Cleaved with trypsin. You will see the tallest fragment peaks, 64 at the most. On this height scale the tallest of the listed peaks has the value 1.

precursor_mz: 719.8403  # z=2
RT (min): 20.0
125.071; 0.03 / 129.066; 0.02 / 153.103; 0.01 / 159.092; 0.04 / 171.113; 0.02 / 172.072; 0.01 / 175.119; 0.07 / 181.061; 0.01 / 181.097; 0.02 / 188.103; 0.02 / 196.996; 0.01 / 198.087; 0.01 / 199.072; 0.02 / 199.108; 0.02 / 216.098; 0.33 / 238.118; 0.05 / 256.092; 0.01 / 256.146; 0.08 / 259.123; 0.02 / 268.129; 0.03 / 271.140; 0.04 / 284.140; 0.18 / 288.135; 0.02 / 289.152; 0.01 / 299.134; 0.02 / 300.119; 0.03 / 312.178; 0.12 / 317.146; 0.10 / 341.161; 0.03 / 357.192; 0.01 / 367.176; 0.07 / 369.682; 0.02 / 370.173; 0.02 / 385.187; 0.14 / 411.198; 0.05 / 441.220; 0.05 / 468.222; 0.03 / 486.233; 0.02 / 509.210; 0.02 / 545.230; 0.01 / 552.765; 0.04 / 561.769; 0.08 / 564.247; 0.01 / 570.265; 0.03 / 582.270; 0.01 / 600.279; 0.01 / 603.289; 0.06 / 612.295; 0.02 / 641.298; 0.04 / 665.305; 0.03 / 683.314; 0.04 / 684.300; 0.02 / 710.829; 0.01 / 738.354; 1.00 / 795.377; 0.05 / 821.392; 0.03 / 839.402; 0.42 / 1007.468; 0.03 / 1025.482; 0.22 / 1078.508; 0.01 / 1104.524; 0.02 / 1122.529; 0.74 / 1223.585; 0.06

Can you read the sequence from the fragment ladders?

The 2+ precursor ion, m/z 719.8403, has neutral mass 1437.666 Da.

y series | from C-terminus | start H2O + H+ (19.018):
y1 175.119: +156.101 = R
y2 312.178: +137.059 = H
y3 441.220: +129.042 = E
y4 570.265: +129.045 = E
y5 641.298: +71.033 = A
y6 738.354: +97.056 = P
y7 839.402: +101.048 = T
y8 1025.482: +186.080 = W
y9 1122.529: +97.047 = P
y10 1223.585: +101.056 = T
MH+ exceeds the last y ion by 215.09, corresponding to possibly N + T, or Q + S (order not shown)

The b ions, taken from the N-terminus, build up from a proton (1.007):
b2 216.098: +215.091 = possibly N + T, or Q + S (order not shown)
b3 317.146: +101.048 = T
b5 600.279: +283.133 = possibly P + W (order not shown)

Together the steps give [215.091 Da]TPWTPAEEHR, with each open stretch written as its mass.

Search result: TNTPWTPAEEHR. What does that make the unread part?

215.091 = TN (calculated 215.091)
Its calculated mass is 1437.664 Da, and the precursor gives 1437.666.

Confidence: secure
Peak annotations: 738.35 is y6, 1122.53 is y9, 839.40 is y7, 216.10 is b2, 1025.48 is y8, 284.14 is int(PW), 385.19 is int(TPW), 312.18 is y2, 317.15 is b3, 561.77 is y9++, 256.15 is int(PW-CO), 175.12 is y1, 367.18 is int(TPW-H2O), 603.29 is y10-H2O++, 1223.59 is y10, 411.20 is y7-H2O++, 441.22 is y3, 552.77 is y9-H2O++, 683.31 is b6-H2O, 159.09 is imm(W), 641.30 is y5, 570.27 is y4, 821.39 is y7-H2O, 1007.47 is y8-H2O, 300.12 is b3-NH3, 1104.52 is y9-H2O, 299.13 is b3-H2O, 612.30 is y10++, 486.23 is int(TPWT), 369.68 is y6++, 171.11 is int(TP-CO), 684.30 is b6-NH3, 188.10 is a2, 199.11 is int(TP), 199.07 is b2-NH3, 288.14 is int(WT), 181.10 is int(TP-H2O), 600.28 is b5, 582.27 is b5-H2O, 198.09 is b2-H2O, 710.83 is p-H2O++, 289.15 is a3